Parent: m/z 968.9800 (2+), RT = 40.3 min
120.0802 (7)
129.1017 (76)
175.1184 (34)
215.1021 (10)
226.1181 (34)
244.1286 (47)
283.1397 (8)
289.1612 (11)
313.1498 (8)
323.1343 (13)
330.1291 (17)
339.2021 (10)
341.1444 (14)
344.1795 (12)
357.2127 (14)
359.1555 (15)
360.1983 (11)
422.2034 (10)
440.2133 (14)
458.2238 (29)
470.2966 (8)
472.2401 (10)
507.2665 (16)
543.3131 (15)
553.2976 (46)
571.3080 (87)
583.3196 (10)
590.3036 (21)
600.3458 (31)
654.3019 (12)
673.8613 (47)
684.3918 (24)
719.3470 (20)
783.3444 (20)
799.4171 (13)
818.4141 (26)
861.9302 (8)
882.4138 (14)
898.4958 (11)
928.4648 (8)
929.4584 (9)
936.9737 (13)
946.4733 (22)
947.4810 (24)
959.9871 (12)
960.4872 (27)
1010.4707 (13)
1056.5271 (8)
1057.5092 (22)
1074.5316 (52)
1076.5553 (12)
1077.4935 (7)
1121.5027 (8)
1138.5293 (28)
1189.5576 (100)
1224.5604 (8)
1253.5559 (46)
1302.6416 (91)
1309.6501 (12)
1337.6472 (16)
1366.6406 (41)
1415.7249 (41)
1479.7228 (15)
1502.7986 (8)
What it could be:
* VDDKLIDQQVEM(+15.99)FANR, strong
Modifications: oxidation on M12
Formula: C82H133N23O29S
Calculated mass: 1935.9360 Da
Intensity explained: 67%
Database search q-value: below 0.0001
Order not fixed by the main ion series: V1-D2
Interpreted peaks: [(1189.5576, "y10-CH4SO"), (1302.6416, "y11-CH4SO"), (571.3080, "b5"), (1074.5316, "y9-CH4SO"), (1253.5559, "y10"), (553.2976, "b5-H2O"), (1366.6406, "y11"), (1415.7249, "y12-CH4SO"), (175.1184, "y1"), (458.2238, "b4"), (1138.5293, "y9"), (818.4141, "y7-CH4SO"), (947.4810, "y8-CH4SO isotope"), (684.3918, "b6"), (946.4733, "y8-CH4SO"), (590.3036, "y5-CH4SO"), (783.3444, "y6"), (719.3470, "y6-CH4SO"), (330.1291, "b3"), (507.2665, "y4"), (1479.7228, "y12"), (359.1555, "int DDK"), (543.3131, "a5"), (882.4138, "y7"), (440.2133, "b4-H2O"), (357.2127, "int DKL"), (936.9737, "prec-CH4SO++"), (1010.4707, "y8"), (799.4171, "b7"), (654.3019, "y5"), (360.1983, "y3"), (289.1612, "y2"), (472.2401, "int DDKL"), (215.1021, "b2"), (1121.5027, "y9-NH3"), (470.2966, "int DKLI"), (861.9302, "y14++"), (120.0802, "F immonium")]
Probably co-isolated: ITFGGDNRSEFIPTNLR, charge 2, m/z 968.99; its peaks: y5 600.3458, b10 1077.4935, b11 1224.5604, b12 1337.6472

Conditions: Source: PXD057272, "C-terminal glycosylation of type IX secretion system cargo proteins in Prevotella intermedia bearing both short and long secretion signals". Biological source: Prevotella intermedia ATCC 25611 = DSM 20706. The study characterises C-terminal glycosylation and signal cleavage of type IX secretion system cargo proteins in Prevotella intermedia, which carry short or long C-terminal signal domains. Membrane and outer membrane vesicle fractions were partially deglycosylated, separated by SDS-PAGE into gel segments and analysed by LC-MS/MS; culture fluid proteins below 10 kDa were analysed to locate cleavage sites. Sample conditions: strain: ATCC 25611; medium: brain-heart infusion and tryptic soy broth with hemin, vitamin K and cysteine; time: 24 h growth. The protein sample was treated with trypsin for digestion. Analysis was carried out on Orbitrap Fusion Lumos.